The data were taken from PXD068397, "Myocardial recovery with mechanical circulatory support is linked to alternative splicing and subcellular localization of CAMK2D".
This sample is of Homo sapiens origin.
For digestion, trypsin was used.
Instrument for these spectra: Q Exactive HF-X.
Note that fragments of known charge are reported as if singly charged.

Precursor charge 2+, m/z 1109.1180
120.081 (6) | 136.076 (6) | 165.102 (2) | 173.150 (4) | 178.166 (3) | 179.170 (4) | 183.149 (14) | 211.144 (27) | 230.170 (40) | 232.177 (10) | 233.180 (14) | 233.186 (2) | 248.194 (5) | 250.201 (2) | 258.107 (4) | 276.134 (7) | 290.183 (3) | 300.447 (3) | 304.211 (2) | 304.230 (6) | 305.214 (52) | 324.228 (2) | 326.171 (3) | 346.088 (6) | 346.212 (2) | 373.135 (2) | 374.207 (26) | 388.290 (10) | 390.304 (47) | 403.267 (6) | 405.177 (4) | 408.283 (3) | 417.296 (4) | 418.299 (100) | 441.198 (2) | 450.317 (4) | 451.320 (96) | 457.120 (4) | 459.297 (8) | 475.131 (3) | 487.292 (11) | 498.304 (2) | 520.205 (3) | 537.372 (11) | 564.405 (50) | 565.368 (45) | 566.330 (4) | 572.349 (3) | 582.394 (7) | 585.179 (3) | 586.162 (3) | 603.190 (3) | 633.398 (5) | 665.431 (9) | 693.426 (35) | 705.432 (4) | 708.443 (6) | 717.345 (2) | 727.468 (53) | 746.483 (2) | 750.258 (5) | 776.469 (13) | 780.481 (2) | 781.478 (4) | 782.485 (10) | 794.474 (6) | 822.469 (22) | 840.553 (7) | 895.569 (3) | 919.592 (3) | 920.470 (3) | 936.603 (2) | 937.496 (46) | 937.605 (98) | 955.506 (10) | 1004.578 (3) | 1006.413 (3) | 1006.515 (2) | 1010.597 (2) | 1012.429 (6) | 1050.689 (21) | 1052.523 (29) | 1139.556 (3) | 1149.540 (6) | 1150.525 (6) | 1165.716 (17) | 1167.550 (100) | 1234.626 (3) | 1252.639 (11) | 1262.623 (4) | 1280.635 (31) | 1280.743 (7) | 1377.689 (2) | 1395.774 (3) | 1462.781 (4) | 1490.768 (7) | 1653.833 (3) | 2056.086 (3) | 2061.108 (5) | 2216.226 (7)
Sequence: (tmtpro)-LFQEDN(deam)DIPLYLK(tmtpro) [99%]
Modifications: a TMTpro tag on the N-terminus, deamidation on N6 and a TMTpro tag on K13
Share of listed intensity explained: 80%
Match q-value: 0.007
Protein match: Cytochrome c oxidase subunit 7A1, mitochondrial (COX7A1, P24310)
Taxon: Homo sapiens
Observed mass: 2216.221 Da
Order not shown by the fragments: none
Assignments: 451.320 y1; 564.405 y2; 727.468 y3; 840.553 y4; 937.605 y5; 1050.689 y6; 1165.716 y7; 1280.743 y8; 1395.774 y9; 418.299 b1; 565.368 b2; 693.426 b3; 822.469 b4; 937.496 b5; 1052.523 b6; 1167.550 b7; 1280.635 b8; 1377.689 b9; 1490.768 b10; 1653.833 b11; 920.470 b5-NH3; 1149.540 b7-H2O; 1150.525 b7-NH3; 1262.623 b8-H2O; 390.304 a1; 537.372 a2; 665.431 a3; 794.474 a4; 1139.556 a7; 1252.639 a8; 1462.781 a10; 183.149 internal IP-CO; 211.144 internal IP; 258.107 internal QE; 276.134 internal FQ; 324.228 internal IPL; 326.171 internal DIP; 346.088 internal DN(deam)D; 373.135 internal QED; 374.207 internal PLY; 405.177 internal FQE; 441.198 internal N(deam)DIP; 475.131 internal EDN(deam)D; 487.292 internal IPLY; 520.205 internal FQED; 120.081 immonium F; 136.076 immonium Y; 305.214 tag ion